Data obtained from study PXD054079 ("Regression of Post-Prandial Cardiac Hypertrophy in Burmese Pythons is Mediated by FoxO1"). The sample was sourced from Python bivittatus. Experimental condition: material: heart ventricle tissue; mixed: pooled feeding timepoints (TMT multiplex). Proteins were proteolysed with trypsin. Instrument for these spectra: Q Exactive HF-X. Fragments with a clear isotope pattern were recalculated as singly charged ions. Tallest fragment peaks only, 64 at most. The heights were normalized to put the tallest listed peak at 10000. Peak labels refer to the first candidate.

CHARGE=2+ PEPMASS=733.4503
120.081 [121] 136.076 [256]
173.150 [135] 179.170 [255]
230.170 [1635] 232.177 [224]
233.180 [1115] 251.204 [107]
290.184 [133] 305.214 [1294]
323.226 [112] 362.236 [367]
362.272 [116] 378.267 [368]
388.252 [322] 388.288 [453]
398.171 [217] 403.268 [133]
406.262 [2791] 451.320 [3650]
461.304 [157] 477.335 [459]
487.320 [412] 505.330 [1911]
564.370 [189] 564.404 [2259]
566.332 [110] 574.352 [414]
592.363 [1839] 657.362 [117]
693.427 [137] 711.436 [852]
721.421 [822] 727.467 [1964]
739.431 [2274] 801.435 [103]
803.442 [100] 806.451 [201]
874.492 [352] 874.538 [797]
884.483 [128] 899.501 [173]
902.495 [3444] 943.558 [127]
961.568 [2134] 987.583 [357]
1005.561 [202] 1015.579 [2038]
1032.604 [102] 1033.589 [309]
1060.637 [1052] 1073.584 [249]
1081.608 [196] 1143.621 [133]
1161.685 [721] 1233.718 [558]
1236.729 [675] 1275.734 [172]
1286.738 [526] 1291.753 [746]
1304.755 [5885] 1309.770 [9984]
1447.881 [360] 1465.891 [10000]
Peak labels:
  451.320 y1 +K(tmtpro)
  564.404 y2 +L
  727.467 y3 +Y
  874.538 y4 +F
  961.568 y5 +S
  1060.637 y6 +V
  406.262 b1 +(tmtpro)-T
  505.330 b2 +V
  592.363 b3 +S
  739.431 b4 +F
  902.495 b5 +Y
  1015.579 b6 +L
  943.558 y5-H2O
  487.320 b2-H2O
  574.352 b3-H2O
  721.421 b4-H2O
  884.483 b5-H2O
  378.267 a1
  477.335 a2
  564.370 a3
  711.436 a4
  874.492 a5
  987.583 a6
  1465.891 parent
  398.171 internal SFY
  120.081 imm(F)
  136.076 imm(Y)
  305.214 cleaved tag
Assignment: (tmtpro)-TVSFYLK(tmtpro)
ID confidence: very high
Close rivals: none close
Molecular formula: C58[13C]14H114N10[15N]4O17
Mass error: +1.6 ppm
Bond coverage: 6 of 6
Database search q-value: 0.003
Source protein: Complement C3 (C3, A0A9F2KVZ1)
Position in protein: 782-788
Protein's organism: Python bivittatus
Observed mass: 1464.886 Da